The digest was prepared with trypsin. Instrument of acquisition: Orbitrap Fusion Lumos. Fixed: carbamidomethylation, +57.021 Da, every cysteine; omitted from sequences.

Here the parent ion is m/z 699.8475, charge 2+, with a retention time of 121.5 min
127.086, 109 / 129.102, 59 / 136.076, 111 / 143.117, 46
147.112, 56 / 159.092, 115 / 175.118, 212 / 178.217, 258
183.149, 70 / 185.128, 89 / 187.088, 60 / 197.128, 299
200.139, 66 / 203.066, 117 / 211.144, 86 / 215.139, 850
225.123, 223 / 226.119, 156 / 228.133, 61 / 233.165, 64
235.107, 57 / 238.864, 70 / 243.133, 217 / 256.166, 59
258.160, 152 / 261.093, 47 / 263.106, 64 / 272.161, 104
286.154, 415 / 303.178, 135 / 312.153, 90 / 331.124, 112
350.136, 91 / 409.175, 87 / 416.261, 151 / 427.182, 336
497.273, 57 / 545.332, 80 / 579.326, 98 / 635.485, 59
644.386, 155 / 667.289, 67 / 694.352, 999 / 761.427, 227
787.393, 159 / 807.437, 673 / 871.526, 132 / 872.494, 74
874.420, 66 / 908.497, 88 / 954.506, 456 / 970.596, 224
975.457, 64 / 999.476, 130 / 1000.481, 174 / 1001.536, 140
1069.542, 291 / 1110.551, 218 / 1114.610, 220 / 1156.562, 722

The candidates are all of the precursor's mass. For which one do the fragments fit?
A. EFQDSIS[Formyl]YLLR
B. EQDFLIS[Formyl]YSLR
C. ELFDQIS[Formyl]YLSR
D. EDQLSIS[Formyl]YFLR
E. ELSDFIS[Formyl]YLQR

Option: E; peptide: ELSDFIS[Formyl]YLQR. Matched ions (b and y): 1 for A, 1 for B, 3 for C, 1 for D and 10 for E.

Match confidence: highly likely
Annotation: immonium Y at 136.076 | y1 at 175.118 | internal SD at 203.066 | a2 at 215.139 | b2-H2O at 225.123 | b2 at 243.133 | y2-NH3 at 286.154 | y2 at 303.178 | b3-H2O at 312.153 | internal SDF at 350.136 | y3 at 416.261 | b4-H2O at 427.182 | y4 at 579.326 | y5 at 694.352 | y6 at 807.437 | y7 at 954.506 | y8 at 1069.542 | y9 at 1156.562